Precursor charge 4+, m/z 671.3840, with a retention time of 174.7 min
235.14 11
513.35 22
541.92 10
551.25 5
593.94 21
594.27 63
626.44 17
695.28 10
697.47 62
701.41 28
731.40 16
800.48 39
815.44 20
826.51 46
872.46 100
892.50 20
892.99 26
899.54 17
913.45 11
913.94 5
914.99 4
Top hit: RLIFGGGVVYGARDPANIEAIIRPK
Assignment confidence: probable, 90%
Formula: C122H200N36O32
Monoisotopic mass: 2681.5129 Da
Matched intensity: 70%
Bond coverage: 10 of 24
Protein: Gamma-glutamylputrescine oxidase (puuB, Q88K44)
Residues: 296-320
Species: Pseudomonas putida
Precursor neutral mass: 2681.507 Da
Order not fixed by the main ion series: R1-G7, Y10-D14, P15-A16, I22-K25
Explained peaks:
- 872.46: b17++
- 697.47: y6
- 826.51: y7
- 800.48: b8
- 701.41: b7
- 513.35: y4
- 815.44: b16++
- 892.50: y16++
- 626.44: y5
- 899.54: b9
- 731.40: b14++

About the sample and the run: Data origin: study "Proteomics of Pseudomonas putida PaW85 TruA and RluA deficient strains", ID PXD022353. The biological material was derived from Pseudomonas putida KT2440. Proteins were digested with trypsin. Instrument | LTQ Orbitrap XL.